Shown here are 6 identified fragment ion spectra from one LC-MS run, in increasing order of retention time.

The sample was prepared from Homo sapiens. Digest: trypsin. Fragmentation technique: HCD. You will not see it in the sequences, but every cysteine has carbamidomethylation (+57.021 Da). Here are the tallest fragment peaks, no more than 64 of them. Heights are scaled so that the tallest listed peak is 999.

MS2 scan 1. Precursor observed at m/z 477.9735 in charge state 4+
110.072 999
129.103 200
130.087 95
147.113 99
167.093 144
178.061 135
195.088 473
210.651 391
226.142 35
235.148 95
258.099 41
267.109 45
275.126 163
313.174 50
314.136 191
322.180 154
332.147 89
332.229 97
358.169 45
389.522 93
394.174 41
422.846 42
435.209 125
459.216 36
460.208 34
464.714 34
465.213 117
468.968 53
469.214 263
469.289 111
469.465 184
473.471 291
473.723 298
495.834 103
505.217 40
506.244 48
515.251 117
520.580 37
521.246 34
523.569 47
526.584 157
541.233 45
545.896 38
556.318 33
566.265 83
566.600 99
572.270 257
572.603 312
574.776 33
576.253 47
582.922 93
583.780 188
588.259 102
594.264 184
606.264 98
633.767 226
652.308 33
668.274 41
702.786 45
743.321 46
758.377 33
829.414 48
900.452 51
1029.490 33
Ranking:
  GHHHHHHEAADSSHGKK (99%)
Modifications: none
Interpreted peaks:
110.072 999 imm(H)
129.103 200 y1-H2O
130.087 95 y1-NH3
147.113 99 y1
167.093 144 a2
178.061 135 none
195.088 473 b2
210.651 391 none
226.142 35 none
235.148 95 y4++
258.099 41 none
267.109 45 int(HE)
275.126 163 int(HH)
313.174 50 y6-H2O++
314.136 191 b3-H2O
322.180 154 y6++
332.147 89 b3
332.229 97 y3
358.169 45 none
389.522 93 y11+++
394.174 41 none
422.846 42 b11+++
435.209 125 y12+++
459.216 36 none
460.208 34 none
464.714 34 none
465.213 117 none
468.968 53 none
469.214 263 none
469.289 111 y4
469.465 184 none
473.471 291 precursor-H2O++++
473.723 298 precursor-H2O++++ isotope
495.834 103 none
505.217 40 b8++
506.244 48 y10-H2O++
515.251 117 y10++
520.580 37 none
521.246 34 none
523.569 47 none
526.584 157 y14+++
541.233 45 none
545.896 38 none
556.318 33 y5
566.265 83 none
566.600 99 none
572.270 257 y15+++
572.603 312 y15+++ isotope
574.776 33 y11-H2O++
576.253 47 b10++
582.922 93 none
583.780 188 y11++
588.259 102 b16+++
594.264 184 none
606.264 98 b5
633.767 226 b11++
652.308 33 y12++
668.274 41 b12-H2O++
702.786 45 none
743.321 46 b6
758.377 33 y7
829.414 48 y8
900.452 51 y9
1029.490 33 y10

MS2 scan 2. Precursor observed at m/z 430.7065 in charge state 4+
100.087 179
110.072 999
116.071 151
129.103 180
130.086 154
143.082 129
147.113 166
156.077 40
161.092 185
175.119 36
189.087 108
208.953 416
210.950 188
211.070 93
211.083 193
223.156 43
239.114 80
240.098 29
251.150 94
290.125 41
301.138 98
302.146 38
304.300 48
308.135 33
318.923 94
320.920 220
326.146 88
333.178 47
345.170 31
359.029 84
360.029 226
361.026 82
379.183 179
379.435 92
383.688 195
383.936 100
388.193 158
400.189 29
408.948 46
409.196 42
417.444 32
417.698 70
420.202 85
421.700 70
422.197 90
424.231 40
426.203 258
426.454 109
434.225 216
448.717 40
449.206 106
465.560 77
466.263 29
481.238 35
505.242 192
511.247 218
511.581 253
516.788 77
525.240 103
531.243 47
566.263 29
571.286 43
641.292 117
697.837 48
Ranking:
  STHLTEHQNTHTGEK (99%)
Modifications: none
Interpreted peaks:
100.087 179 none
110.072 999 imm(H)
116.071 151 none
129.103 180 y1-H2O
130.086 154 y1-NH3
143.082 129 none
147.113 166 y1
156.077 40 none
161.092 185 a2
175.119 36 none
189.087 108 b2
208.953 416 none
210.950 188 none
211.070 93 none
211.083 193 none
223.156 43 int(HL-CO)
239.114 80 int(TH)
240.098 29 none
251.150 94 int(HL)
290.125 41 none
301.138 98 none
302.146 38 none
304.300 48 none
308.135 33 b3-H2O
318.923 94 none
320.920 220 none
326.146 88 b3
333.178 47 y3
345.170 31 none
359.029 84 none
360.029 226 none
361.026 82 none
379.183 179 none
379.435 92 none
383.688 195 y13++++
383.936 100 y13++++ isotope
388.193 158 none
400.189 29 none
408.948 46 y14++++
409.196 42 y14++++ isotope
417.444 32 none
417.698 70 none
420.202 85 none
421.700 70 none
422.197 90 none
424.231 40 none
426.203 258 precursor-H2O++++
426.454 109 precursor-NH3++++
434.225 216 y4
448.717 40 y8-H2O++
449.206 106 y8-NH3++
465.560 77 y12+++
466.263 29 none
481.238 35 int(HLTE)
505.242 192 none
511.247 218 y13+++
511.581 253 y13+++ isotope
516.788 77 none
525.240 103 b14+++
531.243 47 none
566.263 29 b10-H2O++
571.286 43 y5
641.292 117 y11++
697.837 48 y12++

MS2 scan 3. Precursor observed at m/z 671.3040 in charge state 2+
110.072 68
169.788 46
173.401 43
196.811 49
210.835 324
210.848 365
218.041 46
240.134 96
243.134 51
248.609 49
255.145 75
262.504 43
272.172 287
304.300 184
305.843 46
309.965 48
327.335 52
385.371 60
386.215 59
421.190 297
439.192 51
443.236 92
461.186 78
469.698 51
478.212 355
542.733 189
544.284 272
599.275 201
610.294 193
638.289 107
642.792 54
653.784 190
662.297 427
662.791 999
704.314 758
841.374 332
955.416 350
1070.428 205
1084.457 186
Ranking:
  GSLENHCTGNPR (99%)
Modifications: only the fixed ones
Interpreted peaks:
110.072 68 imm(H)
169.788 46 none
173.401 43 none
196.811 49 none
210.835 324 none
210.848 365 none
218.041 46 none
240.134 96 b3-H2O
243.134 51 int(LE)
248.609 49 none
255.145 75 y2-NH3
262.504 43 none
272.172 287 y2
304.300 184 none
305.843 46 none
309.965 48 none
327.335 52 none
385.371 60 none
386.215 59 y3
421.190 297 y7++
439.192 51 none
443.236 92 y4
461.186 78 none
469.698 51 b9-H2O++
478.212 355 y8++
542.733 189 y9++
544.284 272 y5
599.275 201 y10++
610.294 193 a6
638.289 107 b6
642.792 54 y11++
653.784 190 none
662.297 427 precursor-H2O++
662.791 999 precursor-NH3++
704.314 758 y6
841.374 332 y7
955.416 350 y8
1070.428 205 b10
1084.457 186 y9

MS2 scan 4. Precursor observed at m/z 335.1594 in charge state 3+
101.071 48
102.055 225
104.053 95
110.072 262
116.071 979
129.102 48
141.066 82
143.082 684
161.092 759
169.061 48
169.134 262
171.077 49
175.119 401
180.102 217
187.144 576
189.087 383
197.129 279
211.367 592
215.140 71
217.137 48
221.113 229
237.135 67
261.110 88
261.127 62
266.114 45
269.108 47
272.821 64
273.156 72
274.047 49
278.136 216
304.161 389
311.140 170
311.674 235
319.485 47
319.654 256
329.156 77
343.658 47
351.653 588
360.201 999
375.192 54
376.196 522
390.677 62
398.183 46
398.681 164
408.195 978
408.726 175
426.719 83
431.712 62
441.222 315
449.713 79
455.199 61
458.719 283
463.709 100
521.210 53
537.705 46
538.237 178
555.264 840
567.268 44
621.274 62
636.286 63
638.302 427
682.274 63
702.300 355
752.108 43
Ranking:
  STLM[Oxidation]NHER (99%)
Modifications: oxidation on M4
Interpreted peaks:
101.071 48 none
102.055 225 imm(E)
104.053 95 imm(M)
110.072 262 imm(H)
116.071 979 none
129.102 48 none
141.066 82 none
143.082 684 none
161.092 759 a2
169.061 48 none
169.134 262 none
171.077 49 b2-H2O
175.119 401 y1
180.102 217 none
187.144 576 int(TL-CO)
189.087 383 b2
197.129 279 int(TL-H2O)
211.367 592 none
215.140 71 int(TL)
217.137 48 none
221.113 229 y3++
237.135 67 none
261.110 88 none
261.127 62 int(LM[Oxidation])
266.114 45 none
269.108 47 none
272.821 64 none
273.156 72 none
274.047 49 none
278.136 216 y4++
304.161 389 y2
311.140 170 none
311.674 235 none
319.485 47 none
319.654 256 y5-CH4SO++
329.156 77 precursor-H2O+++
343.658 47 none
351.653 588 y5++
360.201 999 none
375.192 54 none
376.196 522 y6-CH4SO++
390.677 62 none
398.183 46 none
398.681 164 none
408.195 978 y6++
408.726 175 none
426.719 83 y7-CH4SO++
431.712 62 none
441.222 315 y3
449.713 79 y7-H2O++
455.199 61 none
458.719 283 y7++
463.709 100 none
521.210 53 none
537.705 46 none
538.237 178 y4-NH3
555.264 840 y4
567.268 44 none
621.274 62 none
636.286 63 none
638.302 427 y5-CH4SO
682.274 63 none
702.300 355 y5
752.108 43 none

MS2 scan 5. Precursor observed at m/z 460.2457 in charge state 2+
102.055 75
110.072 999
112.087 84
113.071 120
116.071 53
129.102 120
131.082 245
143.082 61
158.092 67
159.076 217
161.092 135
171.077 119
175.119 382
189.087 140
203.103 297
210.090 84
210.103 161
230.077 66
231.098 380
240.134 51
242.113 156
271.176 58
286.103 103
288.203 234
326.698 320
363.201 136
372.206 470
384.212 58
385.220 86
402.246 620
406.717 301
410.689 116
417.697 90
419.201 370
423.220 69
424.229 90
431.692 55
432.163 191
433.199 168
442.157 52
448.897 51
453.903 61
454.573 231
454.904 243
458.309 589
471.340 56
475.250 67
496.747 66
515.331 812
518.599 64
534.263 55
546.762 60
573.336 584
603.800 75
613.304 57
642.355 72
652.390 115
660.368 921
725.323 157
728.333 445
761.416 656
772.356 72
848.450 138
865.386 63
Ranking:
  ASTSDGILR (99%)
Modifications: none
Interpreted peaks:
102.055 75 none
110.072 999 none
112.087 84 imm(R-NH3)
113.071 120 none
116.071 53 none
129.102 120 none
131.082 245 a2
143.082 61 none
158.092 67 y1-NH3
159.076 217 b2
161.092 135 none
171.077 119 none
175.119 382 y1
189.087 140 none
203.103 297 none
210.090 84 none
210.103 161 none
230.077 66 none
231.098 380 none
240.134 51 none
242.113 156 b3-H2O
271.176 58 y2-NH3
286.103 103 none
288.203 234 y2
326.698 320 none
363.201 136 none
372.206 470 y7-H2O++
384.212 58 none
385.220 86 none
402.246 620 none
406.717 301 none
410.689 116 none
417.697 90 none
419.201 370 none
423.220 69 none
424.229 90 none
431.692 55 none
432.163 191 none
433.199 168 none
442.157 52 none
448.897 51 none
453.903 61 none
454.573 231 none
454.904 243 none
458.309 589 y4
471.340 56 none
475.250 67 none
496.747 66 none
515.331 812 none
518.599 64 none
534.263 55 none
546.762 60 none
573.336 584 y5
603.800 75 none
613.304 57 none
642.355 72 y6-H2O
652.390 115 none
660.368 921 y6
725.323 157 none
728.333 445 none
761.416 656 y7
772.356 72 none
848.450 138 y8
865.386 63 none

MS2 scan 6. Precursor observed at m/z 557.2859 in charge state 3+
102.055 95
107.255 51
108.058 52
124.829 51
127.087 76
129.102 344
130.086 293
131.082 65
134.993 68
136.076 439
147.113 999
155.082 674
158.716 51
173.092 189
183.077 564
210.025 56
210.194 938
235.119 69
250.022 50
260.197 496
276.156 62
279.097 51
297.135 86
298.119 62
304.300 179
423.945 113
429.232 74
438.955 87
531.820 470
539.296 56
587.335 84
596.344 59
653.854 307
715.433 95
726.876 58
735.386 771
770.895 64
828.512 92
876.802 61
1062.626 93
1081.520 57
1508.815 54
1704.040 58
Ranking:
  [Acetyl]-SAYDEPHLLVNIEK (99%)
Modifications: acetylation on the N-terminus
Interpreted peaks:
102.055 95 a1
107.255 51 none
108.058 52 none
124.829 51 none
127.087 76 none
129.102 344 y1-H2O
130.086 293 y1-NH3
131.082 65 none
134.993 68 none
136.076 439 imm(Y)
147.113 999 y1
155.082 674 none
158.716 51 none
173.092 189 a2
183.077 564 b2-H2O
210.025 56 none
210.194 938 none
235.119 69 int(PH)
250.022 50 none
260.197 496 none
276.156 62 y2
279.097 51 int(YD)
297.135 86 none
298.119 62 none
304.300 179 none
423.945 113 none
429.232 74 none
438.955 87 none
531.820 470 y9++
539.296 56 none
587.335 84 y10-H2O++
596.344 59 y10++
653.854 307 y11++
715.433 95 y6
726.876 58 y12-NH3++
735.386 771 y12++
770.895 64 none
828.512 92 y7
876.802 61 none
1062.626 93 y9
1081.520 57 none
1508.815 54 none
1704.040 58 none